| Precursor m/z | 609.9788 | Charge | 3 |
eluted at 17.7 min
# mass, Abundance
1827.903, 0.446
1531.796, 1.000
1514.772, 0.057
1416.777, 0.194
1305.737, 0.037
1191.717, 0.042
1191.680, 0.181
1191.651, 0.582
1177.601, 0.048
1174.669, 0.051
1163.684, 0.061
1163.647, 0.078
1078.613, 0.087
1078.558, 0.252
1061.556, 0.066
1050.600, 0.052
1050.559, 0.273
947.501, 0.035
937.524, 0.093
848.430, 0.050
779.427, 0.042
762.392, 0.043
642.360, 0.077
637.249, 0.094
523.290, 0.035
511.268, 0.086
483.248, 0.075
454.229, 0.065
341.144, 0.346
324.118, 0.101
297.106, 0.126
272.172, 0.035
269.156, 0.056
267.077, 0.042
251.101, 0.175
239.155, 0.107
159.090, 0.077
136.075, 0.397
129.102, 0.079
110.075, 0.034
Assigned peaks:
b12	1531.796
b9	1191.651
prec	1827.903
imm. Y	136.075
int PQD	341.144
b8	1078.558
b11	1416.777
y2	297.106
y5	637.249
b5	642.360
imm. W	159.090
b7^2	483.248
b8-NH3	1061.556
int LPQD	454.229
b12-NH3	1514.772
b9-NH3	1174.669
b6-NH3	762.392
b6	779.427
b7-H2O	947.501
Peptide matches:
  KDEIRHWILPQDYD [99%]
Modifications: none
Molecular formula: C83H122N22O25
Precursor mass error: +10.6 ppm
Share of listed intensity explained: 70%
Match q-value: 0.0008
From protein: Reticulocalbin-1 (RCN1, Q15293)
Protein's organism: Homo sapiens
Observed mass: 1826.915 Da

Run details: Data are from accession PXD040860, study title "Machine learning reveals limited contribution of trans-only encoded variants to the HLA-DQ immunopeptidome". The sample under study is from Homo sapiens. The sample: run type: fraction series; strain: IHW09061; material: HLA-homozygous B lymphoblastoid cells; medium: RPMI with 15% fetal bovine serum and sodium pyruvate; extract: HLA-DQ-bound peptides (SPVL3 antibody affinity eluate); fraction: RP-HPLC fraction 22. Digestion enzyme: none used. Instrument | TripleTOF 5600.